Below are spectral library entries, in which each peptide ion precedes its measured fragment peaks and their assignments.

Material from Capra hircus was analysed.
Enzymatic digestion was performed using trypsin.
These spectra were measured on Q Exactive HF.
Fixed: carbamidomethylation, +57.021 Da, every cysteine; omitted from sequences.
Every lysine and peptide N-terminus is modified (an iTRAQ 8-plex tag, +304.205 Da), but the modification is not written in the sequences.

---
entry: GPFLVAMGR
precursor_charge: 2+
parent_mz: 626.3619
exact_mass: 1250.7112
moz: [101.072, 104.053, 110.072, 112.087, 127.087, 136.076, 139.087, 141.104, 145.101, 147.110, 149.116, 153.107, 158.092, 159.091, 159.106, 163.112, 165.118, 175.119, 201.183, 203.184, 205.190, 215.115, 219.191, 221.195, 223.200, 227.429, 245.130, 250.576, 251.465, 302.151, 302.191, 303.290, 305.212, 323.221, 360.175, 360.229, 362.232, 363.183, 387.239, 388.171, 415.238, 417.192, 420.241, 434.218, 451.317, 518.437, 533.287, 603.363, 604.358, 606.354, 646.374, 719.432, 890.493, 929.506, 947.511, 1091.605, 1103.588, 1105.635, 1109.621, 1111.642]
RelativeIntensity: [10, 5, 21, 11, 9, 11, 9, 7, 19, 17, 8, 8, 12, 11, 9, 11, 8, 35, 52, 28, 12, 12, 18, 10, 8, 7, 11, 6, 6, 19, 6, 7, 11, 10, 9, 12, 35, 10, 9, 10, 15, 6, 7, 20, 10, 6, 12, 9, 16, 22, 13, 17, 23, 10, 100, 8, 8, 9, 15, 9]
ann: [null, "imm. M", null, "imm. R-NH3", null, null, null, null, null, null, null, null, "y1-NH3", null, null, null, null, "y1", null, null, null, "y2-NH3", null, null, null, null, null, null, null, "int(VAM)", null, null, "tag ion", null, null, "int(FLV)", "b1", "y3", null, null, "int(LVAM)", "y4-NH3", null, "y4", null, null, "y5", null, null, "b3", "y6", "b4", "y8", null, null, null, null, null, null, null]
Assignment confidence: 99%

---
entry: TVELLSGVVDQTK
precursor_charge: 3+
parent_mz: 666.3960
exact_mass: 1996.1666
moz: [101.071, 102.055, 110.071, 129.102, 133.061, 139.086, 141.094, 141.104, 143.109, 145.101, 147.109, 149.117, 157.097, 159.104, 183.113, 201.183, 203.184, 205.190, 215.102, 219.193, 221.194, 223.200, 240.135, 244.094, 244.130, 296.197, 305.208, 317.687, 331.709, 362.226, 374.230, 380.709, 388.243, 406.256, 420.238, 430.772, 451.314, 465.282, 487.313, 505.325, 508.337, 552.362, 567.303, 606.371, 616.356, 633.367, 634.367, 662.409, 663.394, 680.419, 719.459, 729.444, 746.450, 747.451, 795.448, 832.541, 860.535, 894.515, 929.556, 947.567, 986.578, 1004.588, 1075.664, 1103.658]
RelativeIntensity: [7, 9, 5, 12, 6, 3, 7, 4, 4, 7, 13, 4, 5, 3, 4, 18, 18, 5, 5, 17, 15, 5, 4, 6, 5, 4, 11, 8, 6, 3, 10, 4, 9, 15, 5, 4, 34, 3, 6, 19, 7, 29, 4, 6, 4, 5, 100, 4, 13, 8, 8, 4, 5, 82, 19, 4, 23, 11, 6, 8, 24, 30, 4, 9]
ann: ["imm. Q", "imm. E", null, "int(GV-CO)", null, null, null, null, null, null, null, null, "int(GV)", null, null, null, null, null, "int(VD)", null, null, null, null, null, "int(SGV)", null, "tag ion", null, "y3-H2O 2+", null, null, null, null, "b1", null, null, "y1", null, "b2-H2O", "b2", null, "y2", null, "a3", "b3-H2O", null, "b3", "y3-H2O", "y3-NH3", "y3", "a4", "b4-H2O", null, "b4", "y4", "a5", "b5", "y5", "b6-H2O", "b6", "b7-H2O", "b7", "a8", "b8"]
Assignment confidence: 99%